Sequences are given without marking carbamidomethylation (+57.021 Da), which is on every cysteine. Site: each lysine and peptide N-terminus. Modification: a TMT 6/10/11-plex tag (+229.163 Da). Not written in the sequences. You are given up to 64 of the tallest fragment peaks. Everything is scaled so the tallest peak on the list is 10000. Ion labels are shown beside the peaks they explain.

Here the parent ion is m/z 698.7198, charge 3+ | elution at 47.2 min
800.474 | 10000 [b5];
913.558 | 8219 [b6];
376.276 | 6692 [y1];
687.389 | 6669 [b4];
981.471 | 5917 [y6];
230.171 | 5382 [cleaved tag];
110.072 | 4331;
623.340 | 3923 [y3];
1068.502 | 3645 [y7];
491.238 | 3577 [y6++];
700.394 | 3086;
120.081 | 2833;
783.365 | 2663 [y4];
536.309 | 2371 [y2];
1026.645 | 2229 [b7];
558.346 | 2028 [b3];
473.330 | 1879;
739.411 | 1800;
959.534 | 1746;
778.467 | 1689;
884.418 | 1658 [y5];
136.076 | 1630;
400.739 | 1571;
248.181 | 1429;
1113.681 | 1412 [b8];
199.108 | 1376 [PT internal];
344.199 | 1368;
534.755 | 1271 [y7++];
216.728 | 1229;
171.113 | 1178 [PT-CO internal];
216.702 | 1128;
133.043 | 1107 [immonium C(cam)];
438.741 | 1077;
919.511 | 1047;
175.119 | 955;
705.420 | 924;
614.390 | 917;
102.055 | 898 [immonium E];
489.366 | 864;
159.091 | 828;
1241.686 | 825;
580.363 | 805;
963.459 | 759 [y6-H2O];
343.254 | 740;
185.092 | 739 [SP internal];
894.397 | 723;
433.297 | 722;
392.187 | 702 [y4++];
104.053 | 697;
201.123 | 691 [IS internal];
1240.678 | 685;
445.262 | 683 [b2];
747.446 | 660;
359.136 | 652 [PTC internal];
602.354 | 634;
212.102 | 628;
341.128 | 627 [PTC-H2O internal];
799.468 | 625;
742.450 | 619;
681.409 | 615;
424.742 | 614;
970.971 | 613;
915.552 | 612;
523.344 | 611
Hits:
#1 SQLELLISPTCSCK (prob. 99%)
Modifications: only the fixed ones
Elemental formula: C84[13C]8H158N20[15N]2O28S2
Calculated mass: 2093.1266 Da
Error: +5.2 ppm
Explained intensity: 64%
Bond coverage: 12 of 13
Residues whose order the peaks leave open: S1-Q2

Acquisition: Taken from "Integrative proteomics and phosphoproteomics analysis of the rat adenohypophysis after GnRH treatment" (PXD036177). Organism of origin: Rattus norvegicus. The sample: material: adenohypophysis; multiplexed conditions: negative control and GnRH (gonadorelin) treated. The proteins had been digested by trypsin. Instrument: Q Exactive HF; fragmentation: HCD.